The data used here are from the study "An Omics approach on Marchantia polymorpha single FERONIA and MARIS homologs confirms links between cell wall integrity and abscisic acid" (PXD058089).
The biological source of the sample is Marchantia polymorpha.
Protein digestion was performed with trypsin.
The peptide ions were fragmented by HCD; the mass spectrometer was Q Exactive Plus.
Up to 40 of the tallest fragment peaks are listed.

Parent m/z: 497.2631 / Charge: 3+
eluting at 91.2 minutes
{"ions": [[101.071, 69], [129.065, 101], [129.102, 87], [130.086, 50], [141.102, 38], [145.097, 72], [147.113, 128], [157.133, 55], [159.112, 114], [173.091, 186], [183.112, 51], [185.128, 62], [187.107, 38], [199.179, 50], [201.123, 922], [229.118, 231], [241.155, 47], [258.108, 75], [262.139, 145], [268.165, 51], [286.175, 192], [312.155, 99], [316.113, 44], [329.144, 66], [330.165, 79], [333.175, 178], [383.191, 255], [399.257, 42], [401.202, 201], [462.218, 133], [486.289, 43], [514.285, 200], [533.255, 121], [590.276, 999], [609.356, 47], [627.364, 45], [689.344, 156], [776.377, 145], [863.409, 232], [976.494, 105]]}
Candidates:
- DLTAILSSVGAEADK (confident)
Modified residues: none | Elemental formula: C63H108N16O25 | Theoretical neutral mass: 1488.7672 Da | Backbone bonds with an ion: 13 of 14 | Neutral mass: 1488.767 Da
Annotation: [(590.276, "y_6"), (201.123, "a_2"), (383.191, "b_4-H2O"), (863.409, "y_9"), (229.118, "b_2"), (401.202, "b_4"), (514.285, "b_5"), (286.175, "int(LTA)"), (173.091, "int(TA)"), (333.175, "y_3"), (689.344, "y_7"), (776.377, "y_8"), (262.139, "y_2"), (462.218, "y_4"), (147.113, "y_1"), (533.255, "y_5"), (159.112, "int(SV-CO)"), (976.494, "y_10"), (129.065, "int(GA)"), (312.155, "b_3-H2O"), (129.102, "y_1-H2O"), (330.165, "b_3"), (258.108, "int(GAE)"), (145.097, "int(TA-CO)"), (101.071, "int(GA-CO)"), (329.144, "int(GAEA)"), (185.128, "int(AI)"), (157.133, "int(AI-CO)"), (268.165, "int(LTA-H2O)"), (130.086, "y_1-NH3"), (609.356, "b_6-H2O"), (627.364, "b_6"), (316.113, "int(EAD)"), (486.289, "a_5"), (399.257, "int(LTAI)"), (187.107, "int(SV)")]